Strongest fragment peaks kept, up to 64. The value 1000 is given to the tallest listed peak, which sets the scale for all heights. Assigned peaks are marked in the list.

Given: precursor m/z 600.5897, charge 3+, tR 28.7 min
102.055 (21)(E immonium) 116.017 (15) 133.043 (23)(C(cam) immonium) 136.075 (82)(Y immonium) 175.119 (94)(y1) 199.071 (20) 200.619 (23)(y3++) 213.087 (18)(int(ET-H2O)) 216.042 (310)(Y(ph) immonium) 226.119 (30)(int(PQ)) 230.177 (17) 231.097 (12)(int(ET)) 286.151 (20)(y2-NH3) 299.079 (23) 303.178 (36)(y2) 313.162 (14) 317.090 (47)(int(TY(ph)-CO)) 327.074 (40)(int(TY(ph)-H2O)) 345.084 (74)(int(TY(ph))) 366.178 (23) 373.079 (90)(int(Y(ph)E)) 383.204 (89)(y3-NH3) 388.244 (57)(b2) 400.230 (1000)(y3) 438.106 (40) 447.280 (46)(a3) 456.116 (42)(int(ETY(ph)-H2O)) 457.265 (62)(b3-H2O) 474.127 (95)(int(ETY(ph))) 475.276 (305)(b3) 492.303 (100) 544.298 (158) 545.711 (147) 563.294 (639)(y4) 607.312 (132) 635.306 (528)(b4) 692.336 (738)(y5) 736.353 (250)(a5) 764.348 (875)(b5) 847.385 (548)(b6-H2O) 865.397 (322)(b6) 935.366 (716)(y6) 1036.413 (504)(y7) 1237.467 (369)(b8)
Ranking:
1. (tmt)-ASSC(cam)ETY(ph)EYPQR | near certain, 99%
PTMs: a TMT 6/10/11-plex tag on the N-terminus, carbamidomethylation on C4 and phosphorylation on Y7 | Molecular formula: C70[13C]4H112N18[15N]O29PS | Mass error: +2.0 ppm | Intensity explained: 92%

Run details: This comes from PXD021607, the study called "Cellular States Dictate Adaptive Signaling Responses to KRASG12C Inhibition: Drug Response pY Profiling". The sample derives from Homo sapiens. Conditions of this sample: material: KRAS G12C lung cancer cell lines; genotype: KRAS G12C; extract: phosphotyrosine peptide enrichment (anti-pY-1000 and IMAC). Digestion of the proteins employed trypsin. Instrument for these spectra: Q Exactive.